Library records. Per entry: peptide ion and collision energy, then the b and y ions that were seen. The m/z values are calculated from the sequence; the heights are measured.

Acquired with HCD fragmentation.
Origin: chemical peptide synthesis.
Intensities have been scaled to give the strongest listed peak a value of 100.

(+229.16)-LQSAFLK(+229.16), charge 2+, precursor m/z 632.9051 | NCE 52
343.254 100 b1
376.276 50 y1
471.313 66 b2
489.360 20 y2
558.345 57 b3
629.382 27 b4
636.428 10 y3
707.465 2 y4
776.450 7 b5
794.497 4 y5

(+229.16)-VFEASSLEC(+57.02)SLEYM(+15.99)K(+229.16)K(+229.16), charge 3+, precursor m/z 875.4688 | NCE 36
329.239 100 b1
367.270 15 y2(2+)
376.276 72 y1
476.307 43 b2
522.320 13 y4(2+)
586.841 7 y5(2+)
605.350 75 b3
643.383 5 y6(2+)
676.387 57 b4
686.899 7 y7(2+)
733.534 27 y2
763.419 43 b5
766.914 6 y8(2+)
850.451 67 b6
880.569 7 y3
887.978 4 y10(2+)
931.494 4 y11(2+)
963.535 35 b7
975.010 10 y12(2+)
1010.528 8 y13(2+)
1075.050 4 y14(2+)
1092.578 65 b8
1148.584 16 y15(2+)
1172.675 10 y5
1252.608 19 b9
1339.640 16 b10
1372.791 6 y7
1452.724 9 b11
1581.767 18 b12

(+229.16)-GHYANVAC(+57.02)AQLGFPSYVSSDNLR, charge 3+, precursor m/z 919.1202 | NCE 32
175.119 7 y1
287.192 1 b1
288.203 2 y2
294.161 3 b3(2+)
329.679 6 b4(2+)
386.701 53 b5(2+)
402.246 24 y3
424.251 10 b2
436.235 59 b6(2+)
471.753 60 b7(2+)
517.273 3 y4
551.769 60 b8(2+)
569.280 17 y10(2+)
587.287 44 b9(2+)
604.305 8 y5
642.815 8 y11(2+)
651.317 80 b10(2+)
658.351 11 b4
691.337 28 y6
707.859 25 b11(2+)
727.867 4 y13(2+)
736.369 20 b12(2+)
772.394 18 b5
790.405 17 y7
809.904 1 b13(2+)
871.462 29 b6
942.500 35 b7
953.469 12 y8
1040.501 13 y9
1102.530 8 b8
1137.553 100 y10
1173.567 10 b9
1284.622 12 y11
1301.626 5 b10
1341.643 41 y12
1414.710 2 b11
1454.727 10 y13
1471.731 3 b12
1582.786 2 y14
1618.800 3 b13

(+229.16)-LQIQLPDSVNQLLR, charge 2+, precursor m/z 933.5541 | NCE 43
175.119 41 y1
288.203 6 y2
343.254 73 b1
401.287 7 y3
471.313 100 b2
529.346 5 y4
584.397 31 b3
643.389 4 y5
712.456 50 b4
742.457 2 y6
825.540 24 b5
829.489 50 y7
944.516 3 y8
1037.619 3 b7
1041.569 18 y9
1124.651 2 b8
1154.653 5 y10
1282.711 4 y11
1395.795 3 y12
1523.854 2 y13

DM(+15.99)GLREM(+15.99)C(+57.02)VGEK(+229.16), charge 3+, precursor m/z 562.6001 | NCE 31
263.070 9 b2
320.091 4 b3
376.276 20 y1
433.175 6 b4
505.318 12 y2
513.196 7 b8(2+)
562.340 100 y3
589.276 2 b5
627.313 5 y8(2+)
661.408 9 y4
683.855 1 y9(2+)
712.365 29 y10(2+)
718.319 3 b6
821.439 3 y5
865.354 8 b7
1025.385 7 b8